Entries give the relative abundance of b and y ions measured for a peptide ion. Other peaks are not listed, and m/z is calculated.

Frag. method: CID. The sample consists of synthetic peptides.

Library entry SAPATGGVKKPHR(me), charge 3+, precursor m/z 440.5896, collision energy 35
159.076 6 b_2
423.246 3 y_3
497.301 3 y_9^2
532.820 3 y_10^2
581.346 100 y_11^2

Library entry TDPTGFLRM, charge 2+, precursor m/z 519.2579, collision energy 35
217.082 4 b_2
306.159 2 y_2
411.221 100 y_7^2
415.182 1 b_4
419.243 3 y_3
444.732 8 b_8^2
468.734 1 y_8^2
472.204 1 b_5
566.312 1 y_4
619.272 1 b_6
623.333 4 y_5
724.381 1 y_6
821.434 13 y_7
888.457 3 b_8

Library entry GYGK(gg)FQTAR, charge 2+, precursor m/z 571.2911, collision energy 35
175.119 6 y_1
221.092 4 b_2
246.156 10 y_2
278.114 2 b_3
347.204 34 y_3
432.738 24 y_6^2
461.249 100 y_7^2
475.262 34 y_4
520.251 39 b_4
542.780 26 y_8^2
622.331 95 y_5
667.320 18 b_5
795.378 20 b_6
864.469 6 y_6
896.426 7 b_7
921.490 19 y_7
967.463 10 b_8

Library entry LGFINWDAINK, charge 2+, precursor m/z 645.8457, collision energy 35
261.156 17 y_2
318.181 24 b_3
374.240 7 y_3
431.265 10 b_4
445.277 14 y_4
487.259 2 y_8^2
545.308 8 b_5
560.304 47 y_5
589.304 2 y_10^2
731.388 6 b_6
746.383 40 y_6
846.414 9 b_7
860.426 100 y_7
917.452 6 b_8
973.510 31 y_8
1030.536 14 b_9
1120.579 5 y_9
1144.579 4 b_10
1177.600 7 y_10

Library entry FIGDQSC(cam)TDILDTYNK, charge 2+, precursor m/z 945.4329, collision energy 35
318.181 2 b_3
424.219 20 y_3
433.208 11 b_4
525.267 54 y_4
561.267 12 b_5
640.294 92 y_5
648.299 6 b_6
665.303 2 y_11^2
729.332 7 y_12^2
753.378 100 y_6
786.846 2 y_13^2
808.329 6 b_7
815.357 29 y_14^2
866.462 37 y_7
871.899 17 y_15^2
909.377 7 b_8
981.489 38 y_8
1024.404 23 b_9
1082.536 51 y_9
1137.488 34 b_10
1242.567 56 y_10
1250.572 31 b_11
1329.599 94 y_11
1365.599 36 b_12
1457.658 24 y_12
1466.647 12 b_13
1572.685 9 y_13
1629.706 49 y_14
1743.753 5 b_15

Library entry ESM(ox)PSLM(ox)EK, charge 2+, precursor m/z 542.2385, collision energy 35
276.155 4 y_2
360.683 4 y_6^2
364.117 7 b_3
423.191 22 y_3
434.201 12 y_7^2
477.717 1 y_8^2
536.275 6 y_4
623.307 4 y_5
720.360 100 y_6
867.395 1 y_7

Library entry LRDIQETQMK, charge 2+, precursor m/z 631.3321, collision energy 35
270.192 9 b_2
278.153 28 y_2
313.685 3 b_5^2
378.206 3 b_6^2
385.219 21 b_3
406.212 10 y_3
428.730 15 b_7^2
439.226 1 y_7^2
492.759 13 b_8^2
498.303 19 b_4
507.260 68 y_4
558.279 13 b_9^2
574.790 7 y_9^2
626.362 25 b_5
636.302 6 y_5
755.405 94 b_6
764.361 12 y_6
856.452 34 b_7
877.445 25 y_7
984.511 100 b_8
992.472 31 y_8
1115.551 79 b_9

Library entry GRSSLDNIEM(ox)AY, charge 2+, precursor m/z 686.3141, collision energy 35
253.118 11 y_2
388.194 2 b_4
400.154 16 y_3
486.741 2 b_9^2
501.278 8 b_5
529.196 17 y_4
560.259 27 b_10^2
595.777 100 b_11^2
616.305 12 b_6
642.280 7 y_5
730.348 10 b_7
756.323 6 y_6
843.432 42 b_8
871.350 4 y_7
972.474 28 b_9
984.434 1 y_8
1119.510 24 b_10
1158.498 3 y_10
1190.547 6 b_11

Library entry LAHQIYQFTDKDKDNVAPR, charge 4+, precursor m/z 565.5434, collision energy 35
185.128 5 b_2
272.172 15 y_2
322.187 20 b_3
343.209 45 y_3
348.193 15 y_9^3
420.218 15 y_11^3
427.730 10 b_7^2
442.277 15 y_4
450.246 20 b_4
457.738 10 y_8^2
469.241 20 y_12^3
487.577 10 b_12^3
501.264 15 b_8^2
511.927 15 y_13^3
521.786 35 y_9^2
530.275 5 b_13^3
556.320 100 y_5
579.299 25 y_10^2
603.976 45 y_15^3
606.632 5 b_15^3
629.823 80 y_11^2
646.662 50 y_16^3
671.347 15 y_6
692.348 70 y_17^3
695.685 10 b_18^3
703.357 100 y_12^2
716.027 10 y_18^3
726.393 20 b_6
767.386 20 y_13^2
799.442 10 y_7
848.918 15 y_14^2
854.452 15 b_7
1001.520 5 b_8

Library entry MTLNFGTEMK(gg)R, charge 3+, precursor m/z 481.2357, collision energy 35
175.119 4 y_1
233.095 16 b_2
274.652 2 y_3^2
339.174 2 y_4^2
346.180 1 b_3
389.697 3 y_5^2
417.257 11 y_2
418.208 8 y_6^2
460.222 11 b_4
491.742 6 y_7^2
548.297 18 y_3
605.306 91 y_9^2
607.291 15 b_5
634.294 3 b_10^2
655.830 100 y_10^2
664.312 12 b_6
677.340 8 y_4
778.388 2 y_5
835.409 3 y_6
982.477 1 y_7

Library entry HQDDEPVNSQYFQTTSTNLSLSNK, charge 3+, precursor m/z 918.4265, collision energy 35
313.114 2 b_5^2
331.198 1 y_6^2
348.188 19 y_3
381.152 1 b_3
461.272 17 y_4
468.196 2 b_8^2
496.179 3 b_4
511.712 2 b_9^2
532.783 3 y_10^2
548.304 33 y_5
575.742 3 b_10^2
583.307 4 y_11^2
625.221 25 b_5
647.336 9 y_12^2
657.273 32 b_11^2
661.388 13 y_6
720.870 9 y_13^2
722.274 10 b_6
730.807 23 b_12^2
775.431 21 y_7
794.837 29 b_13^2
802.402 10 y_14^2
821.342 14 b_7
845.361 45 b_14^2
866.431 4 y_15^2
876.479 28 y_8
895.884 38 b_15^2
909.947 4 y_16^2
935.385 8 b_8
939.400 11 b_16^2
963.511 42 y_9
966.969 7 y_17^2
989.924 9 b_17^2
1016.503 1 y_18^2
1022.417 5 b_9
1046.946 13 b_18^2
1064.558 45 y_10
1103.488 100 b_19^2
1129.550 12 y_20^2
1147.004 42 b_20^2
1150.476 14 b_10
1165.606 28 y_11
1187.064 6 y_21^2
1203.546 75 b_21^2
1244.577 1 y_22^2
1247.062 37 b_22^2
1293.664 12 y_12
1304.083 17 b_23^2
1313.539 15 b_11
1440.733 8 y_13
1460.608 8 b_12
1588.666 5 b_13
1603.796 3 y_14
1689.714 2 b_14